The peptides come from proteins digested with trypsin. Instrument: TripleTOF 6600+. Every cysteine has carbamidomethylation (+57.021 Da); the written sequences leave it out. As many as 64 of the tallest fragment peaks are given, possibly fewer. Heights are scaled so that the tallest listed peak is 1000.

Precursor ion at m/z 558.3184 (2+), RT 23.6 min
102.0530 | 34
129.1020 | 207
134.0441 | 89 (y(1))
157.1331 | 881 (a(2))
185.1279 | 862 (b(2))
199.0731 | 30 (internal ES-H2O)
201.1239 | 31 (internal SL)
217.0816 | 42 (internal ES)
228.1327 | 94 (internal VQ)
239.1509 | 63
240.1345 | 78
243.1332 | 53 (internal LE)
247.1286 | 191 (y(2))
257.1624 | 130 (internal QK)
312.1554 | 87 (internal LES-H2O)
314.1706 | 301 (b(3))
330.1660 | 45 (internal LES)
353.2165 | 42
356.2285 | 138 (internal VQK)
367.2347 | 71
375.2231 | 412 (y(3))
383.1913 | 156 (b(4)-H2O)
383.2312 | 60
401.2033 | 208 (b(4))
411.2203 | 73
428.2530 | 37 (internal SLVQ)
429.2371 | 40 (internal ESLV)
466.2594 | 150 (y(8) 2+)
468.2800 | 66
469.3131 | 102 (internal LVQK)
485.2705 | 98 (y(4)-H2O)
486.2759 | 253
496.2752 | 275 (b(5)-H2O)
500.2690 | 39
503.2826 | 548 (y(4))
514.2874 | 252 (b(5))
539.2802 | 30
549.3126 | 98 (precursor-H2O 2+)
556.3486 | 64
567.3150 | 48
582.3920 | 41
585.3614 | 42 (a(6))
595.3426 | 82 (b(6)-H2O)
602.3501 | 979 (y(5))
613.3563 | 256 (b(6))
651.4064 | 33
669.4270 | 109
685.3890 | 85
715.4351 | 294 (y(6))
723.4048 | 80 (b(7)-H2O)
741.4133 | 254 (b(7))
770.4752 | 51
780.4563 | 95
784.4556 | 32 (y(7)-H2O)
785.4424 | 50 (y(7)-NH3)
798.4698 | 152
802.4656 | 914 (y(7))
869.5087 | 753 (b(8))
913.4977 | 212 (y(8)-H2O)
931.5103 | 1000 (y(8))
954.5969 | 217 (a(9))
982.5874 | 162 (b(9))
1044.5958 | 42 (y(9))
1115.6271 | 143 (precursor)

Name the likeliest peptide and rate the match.
ALESLVQKLD [99%]

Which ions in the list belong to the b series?
b2, b3, b4, b5, b6, b7, b8 and b9.

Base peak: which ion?
m/z 931.5103 is labelled y(8), which refers to the last 8 residues (ESLVQKLD), charge 1+.